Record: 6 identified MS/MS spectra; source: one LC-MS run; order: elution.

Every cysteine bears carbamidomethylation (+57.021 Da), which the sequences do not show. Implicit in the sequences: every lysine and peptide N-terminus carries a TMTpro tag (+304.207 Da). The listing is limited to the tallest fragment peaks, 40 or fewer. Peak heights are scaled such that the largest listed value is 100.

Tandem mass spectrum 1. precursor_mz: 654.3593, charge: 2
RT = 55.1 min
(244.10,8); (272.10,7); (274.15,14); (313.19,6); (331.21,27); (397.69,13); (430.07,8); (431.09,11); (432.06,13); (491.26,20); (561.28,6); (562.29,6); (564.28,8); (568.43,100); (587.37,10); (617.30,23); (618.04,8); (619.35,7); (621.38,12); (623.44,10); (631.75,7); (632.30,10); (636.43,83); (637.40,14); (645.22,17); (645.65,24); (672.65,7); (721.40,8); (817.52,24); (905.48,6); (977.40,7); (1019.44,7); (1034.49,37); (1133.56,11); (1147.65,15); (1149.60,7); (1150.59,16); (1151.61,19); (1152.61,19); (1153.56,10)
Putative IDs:
1. ADTELAEVR (99%)
Chemical formula: C49[13C]7H95N13[15N]2O20 | Theoretical neutral mass: 1306.7053 Da | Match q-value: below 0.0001
Ions assigned:
y2	274.15
b2	491.26
a3	564.28
y5	587.37
parent-H2O(2+)	645.65
b4	721.40
y7	817.52
b6	905.48
b7	1034.49
b8	1133.56

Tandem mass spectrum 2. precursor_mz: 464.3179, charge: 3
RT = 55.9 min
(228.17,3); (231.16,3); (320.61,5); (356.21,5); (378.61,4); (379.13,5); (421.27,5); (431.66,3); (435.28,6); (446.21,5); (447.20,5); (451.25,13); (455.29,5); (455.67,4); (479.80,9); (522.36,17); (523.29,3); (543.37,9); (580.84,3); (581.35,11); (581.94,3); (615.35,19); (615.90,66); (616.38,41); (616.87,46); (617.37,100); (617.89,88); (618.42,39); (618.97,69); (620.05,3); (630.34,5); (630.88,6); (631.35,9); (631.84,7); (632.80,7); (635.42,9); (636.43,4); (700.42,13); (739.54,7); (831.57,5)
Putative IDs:
1. RVPVIAK (90%)
Chemical formula: C52[13C]14H117N13[15N]4O14 | Theoretical neutral mass: 1389.9317 Da | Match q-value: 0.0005
Ions assigned:
b1(2+)	231.16
b5(2+)	435.28
y1	451.25
y2	522.36
y2 iso1	523.29
b2-NH3	543.37
y3-H2O	617.37
y3	635.42
y3 iso1	636.43
y5	831.57

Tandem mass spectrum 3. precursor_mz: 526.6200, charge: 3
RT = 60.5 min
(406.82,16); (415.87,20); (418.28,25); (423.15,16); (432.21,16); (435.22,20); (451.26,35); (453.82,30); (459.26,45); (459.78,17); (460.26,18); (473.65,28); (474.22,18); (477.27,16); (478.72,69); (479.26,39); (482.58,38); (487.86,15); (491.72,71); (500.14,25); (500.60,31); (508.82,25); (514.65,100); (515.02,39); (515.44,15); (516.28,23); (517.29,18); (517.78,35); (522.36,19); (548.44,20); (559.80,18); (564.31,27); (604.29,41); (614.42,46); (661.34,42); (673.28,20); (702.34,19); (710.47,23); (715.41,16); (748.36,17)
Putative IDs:
1. LPVTDSGGSDGIR (99%)
Chemical formula: C60[13C]7H113N17[15N]2O24 | Theoretical neutral mass: 1576.8381 Da | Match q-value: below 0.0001
Ions assigned:
b1	418.28
y9(2+)	432.21
b6(2+)	459.26
y4	460.26
b7-H2O(2+)	478.72
y10(2+)	482.58
b7(2+)	487.86
b8(2+)	516.28
b9(2+)	559.80
y6	604.29
b3	614.42
y7	661.34
b12(2+)	702.34
b4	715.41
y8	748.36

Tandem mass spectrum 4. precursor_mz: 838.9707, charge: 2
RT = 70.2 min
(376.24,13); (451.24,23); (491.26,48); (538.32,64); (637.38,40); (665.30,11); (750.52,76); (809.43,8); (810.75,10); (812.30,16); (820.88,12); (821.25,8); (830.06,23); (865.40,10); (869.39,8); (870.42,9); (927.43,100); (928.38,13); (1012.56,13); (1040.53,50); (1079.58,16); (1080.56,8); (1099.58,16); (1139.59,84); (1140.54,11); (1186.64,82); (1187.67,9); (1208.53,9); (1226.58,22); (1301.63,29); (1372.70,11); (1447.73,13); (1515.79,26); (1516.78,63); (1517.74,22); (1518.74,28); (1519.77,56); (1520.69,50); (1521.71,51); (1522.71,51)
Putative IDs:
1. ADSSFDIVSK (99%)
Chemical formula: C62[13C]14H123N13[15N]4O24 | Theoretical neutral mass: 1675.9278 Da | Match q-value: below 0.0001
Ions assigned:
b1	376.24
y1	451.24
b2	491.26
y2	538.32
y3	637.38
b4	665.30
y4	750.52
b5	812.30
parent-H2O(2+)	830.06
y5	865.40
b6	927.43
b6 iso1	928.38
y6	1012.56
b7	1040.53
y7	1099.58
b8	1139.59
b8 iso1	1140.54
y8	1186.64
y8 iso1	1187.67
b9-H2O	1208.53
b9	1226.58
y9	1301.63

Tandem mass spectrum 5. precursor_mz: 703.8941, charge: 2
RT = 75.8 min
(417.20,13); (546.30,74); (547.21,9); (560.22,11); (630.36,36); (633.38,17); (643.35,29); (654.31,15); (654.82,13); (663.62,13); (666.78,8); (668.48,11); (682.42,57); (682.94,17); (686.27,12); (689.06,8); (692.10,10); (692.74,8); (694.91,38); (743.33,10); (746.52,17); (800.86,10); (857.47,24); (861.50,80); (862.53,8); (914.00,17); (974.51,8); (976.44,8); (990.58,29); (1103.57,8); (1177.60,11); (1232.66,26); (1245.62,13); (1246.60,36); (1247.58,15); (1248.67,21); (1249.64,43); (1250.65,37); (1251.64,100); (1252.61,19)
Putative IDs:
1. GASLIDELER (99%)
Chemical formula: C54[13C]7H104N14[15N]2O21 | Theoretical neutral mass: 1405.7737 Da | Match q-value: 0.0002
Ions assigned:
y3	417.20
y4	546.30
y4 iso1	547.21
b4	633.38
y5-H2O	643.35
parent-H2O(2+)	694.91
b5	746.52
b6	861.50
b6 iso1	862.53
y8	974.51
b7	990.58
b8	1103.57
b9	1232.66

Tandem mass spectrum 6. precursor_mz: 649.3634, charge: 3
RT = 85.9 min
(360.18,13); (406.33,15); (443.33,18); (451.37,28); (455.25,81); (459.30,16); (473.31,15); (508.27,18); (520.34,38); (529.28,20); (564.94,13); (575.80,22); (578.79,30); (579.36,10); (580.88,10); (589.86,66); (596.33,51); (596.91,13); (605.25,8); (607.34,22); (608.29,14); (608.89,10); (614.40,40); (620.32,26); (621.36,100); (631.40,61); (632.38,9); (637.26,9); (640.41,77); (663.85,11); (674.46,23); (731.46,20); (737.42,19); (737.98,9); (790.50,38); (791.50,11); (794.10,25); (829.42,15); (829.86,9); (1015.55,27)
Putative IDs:
1. AQGLGPGDGVGLFLANR (90%)
Chemical formula: C80[13C]7H141N23[15N]2O25 | Theoretical neutral mass: 1945.0706 Da | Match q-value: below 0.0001
Ions assigned:
y3	360.18
y4-H2O	455.25
y4	473.31
b9-H2O(2+)	520.34
b9(2+)	529.28
b10(2+)	578.79
b11(2+)	607.34
y5	620.32
b12(2+)	663.85
b4	674.46
b5	731.46
b13(2+)	737.42
y7	790.50
y7 iso1	791.50
b14(2+)	794.10
b15(2+)	829.42

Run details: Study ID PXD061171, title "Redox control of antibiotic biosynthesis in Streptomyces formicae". The sample was obtained from Streptomyces formicae. Experimental condition: material: whole-cell biomass; medium: SFM agar; time: 5 days growth. The peptides come from proteins digested with trypsin. Instrument: Orbitrap Eclipse (fragmentation by CID). Fragments were measured at unit resolution, so match them within 0.5 m/z.